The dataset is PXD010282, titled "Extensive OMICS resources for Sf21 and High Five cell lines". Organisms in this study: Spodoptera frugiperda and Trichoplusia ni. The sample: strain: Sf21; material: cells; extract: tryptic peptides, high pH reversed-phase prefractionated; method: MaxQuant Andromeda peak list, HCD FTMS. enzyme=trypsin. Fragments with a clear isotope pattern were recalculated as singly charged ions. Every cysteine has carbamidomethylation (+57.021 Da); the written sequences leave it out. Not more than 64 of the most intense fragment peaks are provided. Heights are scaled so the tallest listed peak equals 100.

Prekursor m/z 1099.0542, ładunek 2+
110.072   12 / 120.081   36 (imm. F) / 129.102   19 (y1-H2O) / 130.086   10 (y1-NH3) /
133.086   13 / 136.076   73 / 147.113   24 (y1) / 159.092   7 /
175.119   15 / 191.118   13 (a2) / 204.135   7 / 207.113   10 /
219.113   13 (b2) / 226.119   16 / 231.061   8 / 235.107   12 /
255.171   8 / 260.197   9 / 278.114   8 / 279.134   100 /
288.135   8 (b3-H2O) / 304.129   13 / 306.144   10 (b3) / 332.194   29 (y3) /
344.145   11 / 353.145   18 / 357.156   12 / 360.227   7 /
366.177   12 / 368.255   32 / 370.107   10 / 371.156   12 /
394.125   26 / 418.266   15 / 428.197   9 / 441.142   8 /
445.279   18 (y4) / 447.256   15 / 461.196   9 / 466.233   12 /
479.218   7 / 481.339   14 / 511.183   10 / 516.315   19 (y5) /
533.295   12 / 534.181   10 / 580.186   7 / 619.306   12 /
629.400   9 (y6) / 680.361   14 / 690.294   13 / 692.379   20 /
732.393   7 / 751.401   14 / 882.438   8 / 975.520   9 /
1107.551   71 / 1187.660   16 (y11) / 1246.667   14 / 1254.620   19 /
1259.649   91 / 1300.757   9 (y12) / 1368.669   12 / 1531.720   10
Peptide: AFSFDDDVLSTQEILAIGQK 90%
Formula: C98H153N23O34
Calculated monoisotopic mass: 2196.0950 Da
Intensity explained: 21%
Backbone bonds with an ion: 9 of 19
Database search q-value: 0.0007
Residues the ladder does not order: A1-F2, F4-V8, S10-I14, G18-Q19